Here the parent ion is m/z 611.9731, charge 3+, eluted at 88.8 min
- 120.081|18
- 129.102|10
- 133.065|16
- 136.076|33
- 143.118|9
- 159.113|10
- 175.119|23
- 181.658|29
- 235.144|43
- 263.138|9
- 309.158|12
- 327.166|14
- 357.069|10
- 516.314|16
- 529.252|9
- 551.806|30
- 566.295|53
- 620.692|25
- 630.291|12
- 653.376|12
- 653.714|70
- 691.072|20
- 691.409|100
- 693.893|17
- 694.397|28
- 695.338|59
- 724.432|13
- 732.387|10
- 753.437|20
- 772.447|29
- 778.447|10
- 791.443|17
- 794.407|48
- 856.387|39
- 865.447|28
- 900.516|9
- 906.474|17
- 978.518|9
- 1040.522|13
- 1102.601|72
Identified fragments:
- y1 +R, 175.119
- y4 +YVE, 566.295
- y5 +E, 695.338
- y6 +V, 794.407
- y7 +A, 865.447
- y8 +L, 978.518
- b5, 529.252
- b6 +T, 630.291
- b8 +PE, 856.387
- b10 +LA, 1040.522
- a2, 143.118
- imm Y, 136.076
Top candidate: LGPNM[+15.9949]TPELAVEYVER 99%
PTMs: oxidation on M5; Chemical formula: C80H128N20O27S; Precursor error: -0.2 ppm; Matched intensity: 33%; Bond coverage: 8 of 15; Organism: Mycobacterium tuberculosis; Observed mass: 1832.897 Da

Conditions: This one is from Mycobacterium tuberculosis H37Rv. Protease used: trypsin. Data were collected on Orbitrap Eclipse.